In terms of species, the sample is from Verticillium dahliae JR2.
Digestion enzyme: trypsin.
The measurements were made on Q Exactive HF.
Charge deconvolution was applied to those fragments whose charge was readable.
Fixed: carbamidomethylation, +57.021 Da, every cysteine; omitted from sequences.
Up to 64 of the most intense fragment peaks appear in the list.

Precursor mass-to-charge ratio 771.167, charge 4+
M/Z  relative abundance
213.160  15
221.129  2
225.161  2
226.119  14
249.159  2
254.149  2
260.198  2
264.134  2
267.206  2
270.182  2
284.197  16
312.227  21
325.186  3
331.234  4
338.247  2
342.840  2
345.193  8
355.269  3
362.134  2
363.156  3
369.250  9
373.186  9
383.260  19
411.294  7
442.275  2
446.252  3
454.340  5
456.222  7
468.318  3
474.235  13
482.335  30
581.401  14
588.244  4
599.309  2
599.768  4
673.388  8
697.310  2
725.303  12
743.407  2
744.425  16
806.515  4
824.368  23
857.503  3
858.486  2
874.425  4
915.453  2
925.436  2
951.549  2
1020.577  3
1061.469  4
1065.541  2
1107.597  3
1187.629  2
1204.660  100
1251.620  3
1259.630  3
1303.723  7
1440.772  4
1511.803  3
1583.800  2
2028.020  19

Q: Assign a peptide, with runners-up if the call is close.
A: VVLVAVPGAFTPTCSAAHVPSYLANLDALK [confident, 99%]

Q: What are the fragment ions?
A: {"y11": 1204.660, "b5": 482.335, "b3": 312.227, "y19": 2028.020, "y7": 744.425, "int. LVA": 284.197, "int. VL": 213.160, "int. PGA": 226.119, "b6": 581.401, "int. PGAFT": 474.235, "int. PGAF": 373.186, "y6": 673.388, "b4": 411.294, "y12": 1303.723, "a5": 454.340, "y13": 1440.772, "y3": 331.234, "b9": 806.515, "int. PTCSAA": 588.244, "y8": 857.503, "y9": 1020.577, "y4": 446.252, "y10": 1107.597, "int. AVPG": 325.186, "y14": 1511.803, "int. VAV": 270.182, "y2": 260.198, "y17^2": 915.453, "y11-NH3": 1187.629, "int. VPG": 254.149}